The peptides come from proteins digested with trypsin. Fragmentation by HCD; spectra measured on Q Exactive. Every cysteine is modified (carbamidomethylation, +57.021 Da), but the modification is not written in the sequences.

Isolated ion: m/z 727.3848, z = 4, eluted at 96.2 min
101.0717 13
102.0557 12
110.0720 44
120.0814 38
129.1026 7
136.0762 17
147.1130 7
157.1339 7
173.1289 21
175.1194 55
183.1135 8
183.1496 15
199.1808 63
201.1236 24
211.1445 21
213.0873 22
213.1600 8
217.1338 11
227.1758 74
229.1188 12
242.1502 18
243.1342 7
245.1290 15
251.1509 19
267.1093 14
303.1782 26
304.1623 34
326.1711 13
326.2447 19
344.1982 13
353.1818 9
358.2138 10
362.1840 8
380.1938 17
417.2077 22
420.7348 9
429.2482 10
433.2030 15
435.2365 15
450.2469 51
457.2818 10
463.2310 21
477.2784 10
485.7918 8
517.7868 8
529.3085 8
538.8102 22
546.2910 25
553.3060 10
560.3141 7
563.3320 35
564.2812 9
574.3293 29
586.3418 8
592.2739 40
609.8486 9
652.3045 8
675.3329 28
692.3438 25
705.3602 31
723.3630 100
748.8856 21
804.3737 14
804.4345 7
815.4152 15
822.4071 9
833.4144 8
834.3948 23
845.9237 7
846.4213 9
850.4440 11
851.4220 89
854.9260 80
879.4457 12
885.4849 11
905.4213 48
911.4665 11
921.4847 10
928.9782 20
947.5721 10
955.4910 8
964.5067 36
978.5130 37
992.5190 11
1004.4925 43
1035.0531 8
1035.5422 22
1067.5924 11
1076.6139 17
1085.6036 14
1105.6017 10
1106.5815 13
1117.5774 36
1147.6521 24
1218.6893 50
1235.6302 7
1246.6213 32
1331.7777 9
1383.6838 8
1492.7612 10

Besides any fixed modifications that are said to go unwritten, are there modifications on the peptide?
Yep: a diglycine remnant of ubiquitin on K5.

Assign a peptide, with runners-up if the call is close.
IPFVK(gg)ADLSIPDLHEIVTEELEER
Match confidence: confident, 99%

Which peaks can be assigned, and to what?
ion	m/z
y14++	854.9260
y1	175.1194
y7	905.4213
immonium H	110.0720
y8	1004.4925
PDLHE internal	592.2739
immonium F	120.0814
y9	1117.5774
y2	304.1623
y10	1246.6213
PDLHEI internal	705.3602
y5	675.3329
y11++	692.3438
y4	546.2910
PDLH internal	463.2310
y12++	748.8856
b2	211.1445
LHE internal	380.1938
a2	183.1496
y3	433.2030
b9	1085.6036
y6	804.3737
PFV internal	344.1982
IPD internal	326.1711
immonium E	102.0557
y15++	911.4665
b7	885.4849
b9-H2O	1067.5924
y21+++	850.4440
b3	358.2138
b4	457.2818
y14-H2O++ isotope	846.4213
y11	1383.6838
LHE-H2O internal	362.1840
y14-H2O++	845.9237

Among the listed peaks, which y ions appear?
y1, y2, y3, y4, y5, y6, y7, y8, y9, y10, y11, y12, y14, y15 and y21.

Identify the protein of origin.
Ral GTPase-activating protein subunit beta (RALGAPB, Q86X10), residues 1035 to 1058.